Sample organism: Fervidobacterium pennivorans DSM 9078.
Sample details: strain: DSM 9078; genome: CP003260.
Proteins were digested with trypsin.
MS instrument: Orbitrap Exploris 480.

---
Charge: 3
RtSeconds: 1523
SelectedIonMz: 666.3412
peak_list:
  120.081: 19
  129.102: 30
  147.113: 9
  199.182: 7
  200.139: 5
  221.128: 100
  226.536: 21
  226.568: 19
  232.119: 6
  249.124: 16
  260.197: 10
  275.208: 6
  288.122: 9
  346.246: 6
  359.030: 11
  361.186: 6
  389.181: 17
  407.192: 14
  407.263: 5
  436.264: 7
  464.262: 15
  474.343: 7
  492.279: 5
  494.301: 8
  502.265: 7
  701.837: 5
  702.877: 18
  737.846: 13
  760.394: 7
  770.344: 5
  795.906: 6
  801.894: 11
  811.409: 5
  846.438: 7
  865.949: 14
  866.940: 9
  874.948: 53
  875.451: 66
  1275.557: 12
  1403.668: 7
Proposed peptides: {"TFGTADGRPDYNLDKAKK": "99%"}
PTMs: none
Formula: C87H137N25O29
Monoisotopic mass: 1996.0014 Da
Mass error: +0.2 ppm
Explained intensity: 65%
Backbone bonds with an ion: 9 of 17
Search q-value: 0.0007
Source protein: ABC-type dipeptide transport system, periplasmic component (Ferpe_0409, H9UAK6)
Location: 351-368
Species: Fervidobacterium pennivorans
Observed mass: 1996.002 Da
Ion assignments: {"immonium F": 120.08, "y1-H2O": 129.10, "y1": 147.11, "internal KA": 200.14, "a2": 221.13, "b2": 249.12, "y2": 275.21, "y3": 346.25, "b4-H2O": 389.18, "b4": 407.19, "y4": 474.34, "y12²⁺": 702.88, "y13²⁺": 760.39, "y15²⁺": 846.44, "y16-H2O²⁺": 865.95, "y16²⁺": 874.95, "y16²⁺ isotope": 875.45}